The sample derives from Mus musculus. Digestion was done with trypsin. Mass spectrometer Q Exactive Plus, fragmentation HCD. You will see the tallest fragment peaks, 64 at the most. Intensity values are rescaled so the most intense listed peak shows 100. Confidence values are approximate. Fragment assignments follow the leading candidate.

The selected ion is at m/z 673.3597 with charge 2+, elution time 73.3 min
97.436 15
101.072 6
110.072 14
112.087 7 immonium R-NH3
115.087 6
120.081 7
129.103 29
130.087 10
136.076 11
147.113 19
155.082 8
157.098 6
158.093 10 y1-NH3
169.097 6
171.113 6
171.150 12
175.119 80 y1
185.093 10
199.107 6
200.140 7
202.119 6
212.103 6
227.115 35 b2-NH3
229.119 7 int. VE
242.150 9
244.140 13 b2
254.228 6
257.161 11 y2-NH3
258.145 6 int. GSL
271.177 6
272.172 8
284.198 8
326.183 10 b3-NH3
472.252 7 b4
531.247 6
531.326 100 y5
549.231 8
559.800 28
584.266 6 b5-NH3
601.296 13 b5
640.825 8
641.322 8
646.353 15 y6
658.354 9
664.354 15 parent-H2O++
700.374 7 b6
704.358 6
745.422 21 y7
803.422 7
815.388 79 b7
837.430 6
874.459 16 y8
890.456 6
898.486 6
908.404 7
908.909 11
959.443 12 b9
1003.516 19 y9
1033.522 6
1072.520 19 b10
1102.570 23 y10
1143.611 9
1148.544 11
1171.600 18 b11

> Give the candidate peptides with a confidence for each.
SRVEEVDGSLVR
Probability correct: 99%